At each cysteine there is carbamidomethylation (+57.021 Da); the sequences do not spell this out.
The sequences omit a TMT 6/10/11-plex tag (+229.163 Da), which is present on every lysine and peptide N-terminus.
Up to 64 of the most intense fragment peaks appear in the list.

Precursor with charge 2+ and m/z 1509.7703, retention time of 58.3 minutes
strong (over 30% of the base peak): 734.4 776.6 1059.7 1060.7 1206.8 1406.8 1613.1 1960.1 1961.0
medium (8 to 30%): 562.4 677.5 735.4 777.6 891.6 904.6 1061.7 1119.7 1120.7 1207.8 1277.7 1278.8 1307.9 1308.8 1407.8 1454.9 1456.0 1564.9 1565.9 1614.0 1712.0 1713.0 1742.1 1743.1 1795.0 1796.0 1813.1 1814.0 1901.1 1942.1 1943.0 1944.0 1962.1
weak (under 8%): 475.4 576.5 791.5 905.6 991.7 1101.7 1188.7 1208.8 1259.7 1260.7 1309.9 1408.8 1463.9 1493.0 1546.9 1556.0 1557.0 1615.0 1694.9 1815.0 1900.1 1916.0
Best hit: NAFGDGLSQSAEGTFTFPADVTTVK
Confidence: 0.99
Modified residues: only the fixed ones
Formula: C129[13C]8H210N30[15N]2O44
Precursor mass error: -4.2 ppm
Matched intensity: 89%
Backbone bonds with an ion: 19 of 24
Peaks accounted for: 1059.7 (y8), 734.4 (b5), 1060.7 (y8 iso1), 776.6 (y5), 1206.8 (y9), 1961.0 (b17 iso1), 1406.8 (b12), 1960.1 (b17), 1613.1 (y13), 1614.0 (y13 iso1), 735.4 (b5 iso1), 1813.1 (y15), 1407.8 (b12 iso1), 1207.8 (y9 iso1), 1307.9 (y10), 1814.0 (y15 iso1), 1942.1 (b17-H2O), 1454.9 (y11), 904.6 (b7), 1456.0 (y11 iso1), 1119.7 (b9), 1308.8 (y10 iso1), 1564.9 (b14), 1713.0 (b15 iso1), 677.5 (y4), 777.6 (y5 iso1), 1277.7 (b11), 1120.7 (b9 iso1), 1712.0 (b15), 891.6 (y6), 1742.1 (y14), 1565.9 (b14 iso1), 1743.1 (y14 iso1), 1278.8 (b11 iso1), 562.4 (b3), 1795.0 (y15-H2O or b16-H2O), 1900.1 (y16), 991.7 (b8), 1463.9 (b13), 791.5 (b6), 905.6 (b7 iso1), 1260.7 (b11-NH3), 576.5 (y3), 1101.7 (b9-H2O), 1259.7 (b11-H2O), 1694.9 (b15-NH3), 1188.7 (b10-H2O), 1546.9 (b14-H2O), 475.4 (y2), 1556.0 (y12)

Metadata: The digest was prepared with trypsin. Spectra were recorded on Orbitrap Fusion Lumos using CID fragmentation. MS2 resolution: low (0.5 m/z tolerance).